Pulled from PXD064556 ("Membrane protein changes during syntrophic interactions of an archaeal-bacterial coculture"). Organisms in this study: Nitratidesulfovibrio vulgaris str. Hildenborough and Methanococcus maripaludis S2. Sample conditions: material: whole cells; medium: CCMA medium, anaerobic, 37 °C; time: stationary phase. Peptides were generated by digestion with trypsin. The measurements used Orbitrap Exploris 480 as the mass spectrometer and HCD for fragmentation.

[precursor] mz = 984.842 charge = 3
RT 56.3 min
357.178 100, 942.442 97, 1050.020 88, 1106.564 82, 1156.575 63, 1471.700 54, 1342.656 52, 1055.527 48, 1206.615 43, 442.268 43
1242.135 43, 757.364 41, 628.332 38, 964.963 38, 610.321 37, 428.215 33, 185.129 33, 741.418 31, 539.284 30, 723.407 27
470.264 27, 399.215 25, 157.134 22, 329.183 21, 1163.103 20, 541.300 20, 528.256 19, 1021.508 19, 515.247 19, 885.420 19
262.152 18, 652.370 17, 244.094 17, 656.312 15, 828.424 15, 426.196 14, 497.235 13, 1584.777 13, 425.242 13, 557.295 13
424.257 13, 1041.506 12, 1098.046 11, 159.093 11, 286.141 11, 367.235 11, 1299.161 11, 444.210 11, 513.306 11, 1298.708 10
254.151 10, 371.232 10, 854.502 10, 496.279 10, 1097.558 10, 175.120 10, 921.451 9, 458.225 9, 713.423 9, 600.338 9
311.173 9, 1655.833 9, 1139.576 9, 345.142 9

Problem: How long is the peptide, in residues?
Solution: Residues: 28.

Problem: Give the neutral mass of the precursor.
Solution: 2951.504 Da, the result of (m/z minus 1.00728) times 3.

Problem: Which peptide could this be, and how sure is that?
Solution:
1. LAGDIASILGISADAIEWTLGQTQEHSR (prob. 99%)

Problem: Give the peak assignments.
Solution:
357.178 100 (b4), 942.442 97 (y8), 1050.020 88 (y19^2+), 1106.564 82 (y20^2+), 1156.575 63 (y10), 1471.700 54 (y12), 1342.656 52 (y11), 1055.527 48 (y9), 1206.615 43 (y22^2+), 442.268 43 (a5)
1242.135 43 (y23^2+), 757.364 41 (y6), 628.332 38 (b7), 964.963 38 (y17^2+), 610.321 37 (b7-H2O), 428.215 33 (none), 185.129 33 (b2), 741.418 31 (b8), 539.284 30 (none), 723.407 27 (b8-H2O)
470.264 27 (b5), 399.215 25 (y3), 157.134 22 (a2), 329.183 21 (a4), 1163.103 20 (y21^2+), 541.300 20 (b6), 528.256 19 (y4), 1021.508 19 (y18^2+), 515.247 19 (none), 885.420 19 (y7)
262.152 18 (y2), 652.370 17 (none), 244.094 17 (AGD internal), 656.312 15 (y5), 828.424 15 (none), 426.196 14 (none), 497.235 13 (none), 1584.777 13 (y13), 425.242 13 (none), 557.295 13 (none)
424.257 13 (none), 1041.506 12 (y19-NH3^2+), 1098.046 11 (y20-NH3^2+), 159.093 11 (imm(W)), 286.141 11 (GDI internal), 367.235 11 (none), 1299.161 11 (none), 444.210 11 (none), 513.306 11 (a6), 1298.708 10 (none)
254.151 10 (none), 371.232 10 (SILG internal), 854.502 10 (b9), 496.279 10 (none), 1097.558 10 (y20-H2O^2+), 175.120 10 (y1), 921.451 9 (y16^2+), 458.225 9 (none), 713.423 9 (a8), 600.338 9 (a7)
311.173 9 (none), 1655.833 9 (y14), 1139.576 9 (none), 345.142 9 (SADA internal)

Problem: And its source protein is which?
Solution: Pancreas/duodenum homeobox protein 1 (DVU_1692, Q72BE4, Nitratidesulfovibrio vulgaris), residues 91 to 118.